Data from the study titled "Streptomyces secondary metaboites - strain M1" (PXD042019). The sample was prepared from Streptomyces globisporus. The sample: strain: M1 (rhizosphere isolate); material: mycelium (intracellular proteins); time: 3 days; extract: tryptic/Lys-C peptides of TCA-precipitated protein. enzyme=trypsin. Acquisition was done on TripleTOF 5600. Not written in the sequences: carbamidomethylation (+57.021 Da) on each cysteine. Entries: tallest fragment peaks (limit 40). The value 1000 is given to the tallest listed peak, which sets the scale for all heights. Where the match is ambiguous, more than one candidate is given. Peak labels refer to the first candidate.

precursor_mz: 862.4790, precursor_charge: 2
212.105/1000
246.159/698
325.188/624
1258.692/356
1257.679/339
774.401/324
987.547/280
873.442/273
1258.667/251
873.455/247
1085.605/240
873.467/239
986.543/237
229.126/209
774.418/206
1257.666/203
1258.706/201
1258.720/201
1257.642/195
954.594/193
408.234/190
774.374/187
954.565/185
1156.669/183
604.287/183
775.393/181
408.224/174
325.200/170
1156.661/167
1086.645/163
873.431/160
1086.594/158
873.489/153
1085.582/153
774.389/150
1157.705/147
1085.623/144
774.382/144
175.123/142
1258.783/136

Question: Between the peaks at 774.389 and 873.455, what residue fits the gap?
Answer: A residue mass of 99.068, that of valine (V), matches the observed gap of 99.066.

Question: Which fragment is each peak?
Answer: {"y2 +AR": 246.159, "y5 +GWD": 604.287, "y7 +GL": 774.389, "y8 +V": 873.455, "y9 +I": 986.543, "y10 +V": 1085.605, "y11 +A": 1156.661, "y12 +T": 1257.679, "y2-NH3": 229.126, "PNL internal": 325.188, "y9 isotope": 987.547, "y12 isotope": 1258.692}

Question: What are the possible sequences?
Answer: AAPNLTAVIVGLGWDAR, 0.99